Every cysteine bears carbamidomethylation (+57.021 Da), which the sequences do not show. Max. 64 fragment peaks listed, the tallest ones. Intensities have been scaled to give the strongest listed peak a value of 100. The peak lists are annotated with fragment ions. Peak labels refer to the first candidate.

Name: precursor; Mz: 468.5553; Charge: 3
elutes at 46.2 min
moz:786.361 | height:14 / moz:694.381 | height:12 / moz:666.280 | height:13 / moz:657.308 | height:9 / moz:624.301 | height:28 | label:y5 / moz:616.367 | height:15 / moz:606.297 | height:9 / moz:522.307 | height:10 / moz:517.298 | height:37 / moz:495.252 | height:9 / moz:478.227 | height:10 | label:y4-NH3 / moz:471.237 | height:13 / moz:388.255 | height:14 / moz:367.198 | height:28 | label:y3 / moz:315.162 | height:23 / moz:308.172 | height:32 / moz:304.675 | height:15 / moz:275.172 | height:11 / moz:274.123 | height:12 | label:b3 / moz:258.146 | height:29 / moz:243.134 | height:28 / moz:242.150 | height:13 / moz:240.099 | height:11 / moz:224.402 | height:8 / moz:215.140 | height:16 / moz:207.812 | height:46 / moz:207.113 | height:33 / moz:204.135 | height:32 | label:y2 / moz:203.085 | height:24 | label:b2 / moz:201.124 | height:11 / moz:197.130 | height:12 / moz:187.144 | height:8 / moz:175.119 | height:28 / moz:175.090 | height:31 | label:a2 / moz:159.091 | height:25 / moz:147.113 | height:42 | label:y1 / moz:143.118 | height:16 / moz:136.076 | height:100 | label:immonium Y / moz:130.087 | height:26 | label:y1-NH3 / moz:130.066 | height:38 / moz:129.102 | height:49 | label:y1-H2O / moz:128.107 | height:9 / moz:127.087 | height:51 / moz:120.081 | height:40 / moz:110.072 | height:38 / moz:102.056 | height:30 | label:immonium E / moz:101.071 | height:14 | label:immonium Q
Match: AMAYETLEQYGK - 99%
Modified residues: none | Molecular formula: C62H94N14O21S | Monoisotopic mass: 1402.6439 Da | Intensity explained: 38% | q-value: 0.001 | Protein: Sperm-associated antigen 1 (SPAG1, Q07617) | Protein positions: 528-539 | Organism: Homo sapiens | Observed mass: 1402.644 Da | Order taken from the database: A1-M2, Y4-L7, E8-Q9
Looks chimeric with: GIHYWEVELQK (3+, m/z 467.91): 275.172 -> y2, 308.172 -> b3, 388.255 -> y3, 471.237 -> b4, 517.298 -> y4, 616.367 -> y5, 786.361 -> b6

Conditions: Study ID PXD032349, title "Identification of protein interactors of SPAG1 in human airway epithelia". organism=Homo sapiens. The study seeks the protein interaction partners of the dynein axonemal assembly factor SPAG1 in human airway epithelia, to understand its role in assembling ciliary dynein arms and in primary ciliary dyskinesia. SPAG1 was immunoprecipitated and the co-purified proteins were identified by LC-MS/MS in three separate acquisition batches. The proteins had been digested by trypsin. Note that the data were acquired on Q Exactive HF with HCD fragmentation.